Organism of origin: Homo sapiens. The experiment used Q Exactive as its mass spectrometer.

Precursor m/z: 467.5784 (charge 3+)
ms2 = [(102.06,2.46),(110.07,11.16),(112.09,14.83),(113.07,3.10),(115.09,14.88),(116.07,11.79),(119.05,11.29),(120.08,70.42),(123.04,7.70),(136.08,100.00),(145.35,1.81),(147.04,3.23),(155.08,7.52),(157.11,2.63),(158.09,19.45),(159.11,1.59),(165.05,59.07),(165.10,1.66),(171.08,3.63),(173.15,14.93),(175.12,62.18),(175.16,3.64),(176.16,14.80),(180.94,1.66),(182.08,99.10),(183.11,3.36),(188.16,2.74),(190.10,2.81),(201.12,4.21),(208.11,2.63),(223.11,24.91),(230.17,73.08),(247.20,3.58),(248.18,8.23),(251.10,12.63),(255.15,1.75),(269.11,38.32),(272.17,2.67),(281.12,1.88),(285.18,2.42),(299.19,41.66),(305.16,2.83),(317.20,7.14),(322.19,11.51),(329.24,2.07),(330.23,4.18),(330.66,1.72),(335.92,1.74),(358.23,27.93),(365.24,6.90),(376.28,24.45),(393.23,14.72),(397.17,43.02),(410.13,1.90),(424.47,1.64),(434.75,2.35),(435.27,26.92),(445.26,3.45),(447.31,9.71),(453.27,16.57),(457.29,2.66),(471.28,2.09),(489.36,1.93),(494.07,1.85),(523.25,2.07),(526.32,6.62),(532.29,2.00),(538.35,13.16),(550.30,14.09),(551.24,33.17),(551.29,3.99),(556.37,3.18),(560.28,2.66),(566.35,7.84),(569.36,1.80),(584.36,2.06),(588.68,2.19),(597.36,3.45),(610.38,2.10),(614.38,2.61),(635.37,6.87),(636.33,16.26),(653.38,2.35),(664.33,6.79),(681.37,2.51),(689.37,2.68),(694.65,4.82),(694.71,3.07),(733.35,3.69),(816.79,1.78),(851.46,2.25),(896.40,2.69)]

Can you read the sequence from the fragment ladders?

For precursor m/z 467.5784 and charge 3+: neutral mass 1399.713 Da.

Starting from water plus a proton (19.018), the y series reads from the C-terminus:
y1 175.12: +156.10 = R
y2 322.19: +147.07 = F
y3 435.27: +113.08 = L/I
y4 550.30: +115.03 = D
Intact peptide (MH+) less the final y ion: 850.42 = a gap of unknown composition

Take a proton (1.007) as the start and read the b series from the N-terminus:
b1 358.23: +357.22 = Q with the terminal +229.16
b2 457.29: +99.06 = V

Between the cleavages of b 457.29 and y 550.30, by the precursor mass: 394.14 = a gap of unknown composition

Putting the steps together: [TMT6plex]-QV(394.14 Da)DLFR. This is not a full sequence. L is written for L/I.

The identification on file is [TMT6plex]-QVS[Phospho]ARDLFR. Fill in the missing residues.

Gap 394.14 -> S[Phospho]AR (394.137)
The peptide's calculated mass is 1399.718 Da.

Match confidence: almost certain
Interpreted peaks:
y(1)	175.12
y(2)	322.19
y(3)	435.27
y(4)	550.30
b(1)	358.23
b(2)	457.29
y(1)-H2O	157.11
y(1)-NH3	158.09
y(2)-NH3	305.16
y(4)-H2O	532.29
y(5)-NH3	689.37
b(3)-H3PO4	526.32
b(4)-H3PO4	597.36
b(6)-H3PO4++	434.75
a(1)	330.23
imm. R-NH3	112.09
imm. F	120.08
whole tag	230.17
y(4) M+1	551.29